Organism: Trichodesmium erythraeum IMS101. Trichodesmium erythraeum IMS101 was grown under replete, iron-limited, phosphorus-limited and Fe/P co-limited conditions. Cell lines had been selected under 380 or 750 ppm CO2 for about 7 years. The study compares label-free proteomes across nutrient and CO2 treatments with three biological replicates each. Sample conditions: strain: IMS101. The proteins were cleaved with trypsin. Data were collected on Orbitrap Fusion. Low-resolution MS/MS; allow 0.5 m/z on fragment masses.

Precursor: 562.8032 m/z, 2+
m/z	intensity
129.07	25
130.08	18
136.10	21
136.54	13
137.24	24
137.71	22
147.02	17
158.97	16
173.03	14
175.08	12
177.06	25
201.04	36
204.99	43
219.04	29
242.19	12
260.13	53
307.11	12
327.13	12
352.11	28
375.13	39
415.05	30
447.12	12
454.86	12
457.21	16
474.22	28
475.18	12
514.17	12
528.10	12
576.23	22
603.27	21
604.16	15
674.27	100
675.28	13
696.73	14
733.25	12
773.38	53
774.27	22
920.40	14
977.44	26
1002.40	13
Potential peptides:
1) FGFVAEVDLK (firm)
PTMs: none
Monoisotopic mass: 1123.5914 Da
Precursor error: +0.4 ppm
Intensity explained: 59%
Labelled peaks: y1-H2O+ at 129.07, y1+ at 147.02, a2+ at 177.06, b2+ at 204.99, y2-H2O+ at 242.19, y2+ at 260.13, b3+ at 352.11, y3+ at 375.13, y4-NH3+ at 457.21, y4+ at 474.22, y4+ 13C at 475.18, y5+ at 603.27, y6+ at 674.27, y6+ 13C at 675.28, y7+ at 773.38, y7+ 13C at 774.27, y8+ at 920.40, y9+ at 977.44